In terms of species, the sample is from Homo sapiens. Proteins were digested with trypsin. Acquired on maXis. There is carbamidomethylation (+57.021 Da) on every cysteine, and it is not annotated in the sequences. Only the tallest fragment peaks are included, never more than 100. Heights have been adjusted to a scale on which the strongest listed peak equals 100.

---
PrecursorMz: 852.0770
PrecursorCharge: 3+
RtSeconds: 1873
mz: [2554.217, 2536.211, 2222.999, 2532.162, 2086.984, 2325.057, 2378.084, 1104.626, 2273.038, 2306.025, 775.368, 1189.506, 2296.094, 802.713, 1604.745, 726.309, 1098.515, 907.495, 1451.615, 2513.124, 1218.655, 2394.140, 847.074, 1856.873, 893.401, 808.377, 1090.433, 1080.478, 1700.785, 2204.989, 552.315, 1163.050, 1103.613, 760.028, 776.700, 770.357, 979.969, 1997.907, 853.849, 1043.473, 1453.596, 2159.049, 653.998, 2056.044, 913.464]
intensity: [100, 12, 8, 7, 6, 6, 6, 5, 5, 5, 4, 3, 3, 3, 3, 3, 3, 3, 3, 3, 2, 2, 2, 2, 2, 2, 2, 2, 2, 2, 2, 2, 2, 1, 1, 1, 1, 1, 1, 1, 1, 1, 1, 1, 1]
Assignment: SCRPNDVTCVFDPVHTISHTVI (high, 90%)
PTMs: only the fixed ones | Formula: C109H172N32O35S2 | Mass error: -0.5 ppm | Explained intensity: 58% | Bond coverage: 7 of 21 | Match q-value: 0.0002 | Source protein: Fibulin-1 (FBLN1, P23142) | Species: Homo sapiens | Observed mass: 2553.209 Da | Termini: one end was not made by the enzyme | Residues the ladder does not order: S1-C9, P13-V14, H15-S18, T20-I22
Fragment assignments:
* 552.315 = y10 2+
* 726.309 = b12 2+
* 907.495 = y8
* 1043.473 = b18 2+
* 1090.433 = b9
* 1103.613 = y10
* 1189.506 = b10
* 1218.655 = y11
* 1451.615 = b12
* 2204.989 = b19-H2O
* 2222.999 = b19
* 2306.025 = b20-H2O
* 2554.217 = prec